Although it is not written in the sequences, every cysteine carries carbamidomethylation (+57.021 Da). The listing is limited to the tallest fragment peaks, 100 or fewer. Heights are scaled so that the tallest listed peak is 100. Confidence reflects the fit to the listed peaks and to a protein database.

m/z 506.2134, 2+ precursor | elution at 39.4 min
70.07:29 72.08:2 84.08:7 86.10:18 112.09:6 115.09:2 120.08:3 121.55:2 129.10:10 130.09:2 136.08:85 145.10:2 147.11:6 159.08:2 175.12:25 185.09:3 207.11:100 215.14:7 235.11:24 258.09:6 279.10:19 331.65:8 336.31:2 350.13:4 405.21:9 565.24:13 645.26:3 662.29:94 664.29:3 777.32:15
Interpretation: AYDPCTER
Reliability: firm
Other possibilities: nothing close
Mods: only the fixed ones | Formula: C41H62N12O16S | Theoretical neutral mass: 1010.4127 Da | Backbone bonds with an ion: 5 of 7 | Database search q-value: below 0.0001 | Neutral mass: 1010.412 Da
Assigned peaks:
* 207.11 = a2
* 662.29 = y5
* 136.08 = imm(Y)
* 70.07 = imm(P)
* 175.12 = y1
* 235.11 = b2
* 279.10 = internal YD
* 777.32 = y6
* 565.24 = y4
* 405.21 = y3
* 331.65 = y5^2
* 112.09 = imm(R-NH3)
* 258.09 = internal PC
* 350.13 = b3
* 645.26 = y5-NH3

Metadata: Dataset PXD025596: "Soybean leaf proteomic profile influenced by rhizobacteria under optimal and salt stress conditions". Organism of origin: Glycine max. Experimental condition: material: leaf; setting: growth chamber, vermiculite; time: 28 days after planting. The protein sample was treated with trypsin for digestion. What were the spectra measured on? Q Exactive HF.